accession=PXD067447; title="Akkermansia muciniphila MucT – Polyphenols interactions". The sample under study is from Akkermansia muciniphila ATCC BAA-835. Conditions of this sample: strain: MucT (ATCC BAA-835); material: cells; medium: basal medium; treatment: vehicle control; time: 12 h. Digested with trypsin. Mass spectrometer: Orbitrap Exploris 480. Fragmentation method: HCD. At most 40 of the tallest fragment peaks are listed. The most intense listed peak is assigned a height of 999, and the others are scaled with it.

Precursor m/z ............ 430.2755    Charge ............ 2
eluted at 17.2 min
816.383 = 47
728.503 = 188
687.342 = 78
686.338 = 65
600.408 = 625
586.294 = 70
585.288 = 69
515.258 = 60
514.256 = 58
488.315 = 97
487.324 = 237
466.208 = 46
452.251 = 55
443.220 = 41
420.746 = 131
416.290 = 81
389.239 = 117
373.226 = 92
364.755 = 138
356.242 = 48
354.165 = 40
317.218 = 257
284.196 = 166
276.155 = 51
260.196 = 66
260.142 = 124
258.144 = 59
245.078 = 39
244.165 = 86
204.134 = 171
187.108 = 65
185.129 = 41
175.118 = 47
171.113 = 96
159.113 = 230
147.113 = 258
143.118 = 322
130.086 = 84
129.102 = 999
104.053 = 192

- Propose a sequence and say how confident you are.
    MKIAVIGK: 0.99

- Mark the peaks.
  y(1) (147.113), y(2) (204.134), y(3) (317.218), y(4) (416.290), y(5) (487.324), y(5)^2 (244.165), y(6) (600.408), y(7) (728.503), y(7)^2 (364.755), b(2) (260.142), b(3) (373.226), y(1)-H2O (129.102), y(1)-NH3 (130.086), y(2)-NH3 (187.108), y(7)-NH3^2 (356.242), int. IA (185.129), int. IAV (284.196), imm. M (104.053)
Probably mixed in: GLSVDETAAHMR (3+), giving b(2) (171.113), y(1) (175.118), b(3) (258.144), y(3) (443.220), y(4) (514.256), y(5) (585.288), y(6) (686.338)